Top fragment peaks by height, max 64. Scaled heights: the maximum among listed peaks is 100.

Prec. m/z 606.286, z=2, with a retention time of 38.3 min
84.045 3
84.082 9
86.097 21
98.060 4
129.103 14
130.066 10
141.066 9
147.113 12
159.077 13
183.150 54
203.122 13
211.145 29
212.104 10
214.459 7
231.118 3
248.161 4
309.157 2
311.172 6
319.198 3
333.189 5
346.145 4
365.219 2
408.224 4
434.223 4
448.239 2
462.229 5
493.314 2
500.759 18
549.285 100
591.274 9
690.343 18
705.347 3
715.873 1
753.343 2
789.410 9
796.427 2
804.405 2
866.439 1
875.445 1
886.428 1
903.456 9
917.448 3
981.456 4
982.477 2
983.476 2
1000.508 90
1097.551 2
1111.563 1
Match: MVDIM[Oxidation]TAEASK - good
Matched intensity: 17% | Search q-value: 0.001 | Species: Plasmodium falciparum | Neutral mass: 1210.557 Da | Residues the ladder does not order: M1-V2, M5-A7, E8-S10
Annotated peaks:
imm L/I: 86.097
y1-H2O: 129.103
a2: 203.122
y1: 147.113
imm K-NH3: 84.082
b3: 346.145
y9: 981.456
y4: 434.223
b2: 231.118
imm E-H2O: 84.045
y7: 753.343
y8: 866.439

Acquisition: The specimen is from Plasmodium falciparum 3D7. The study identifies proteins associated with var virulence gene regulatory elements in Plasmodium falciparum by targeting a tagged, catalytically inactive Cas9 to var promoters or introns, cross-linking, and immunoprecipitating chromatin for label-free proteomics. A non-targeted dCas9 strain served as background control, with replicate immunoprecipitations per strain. Recorded for this sample: strain: 3D7. Digestion of the proteins employed trypsin. Mass spectrometer Q Exactive HF-X, fragmentation HCD.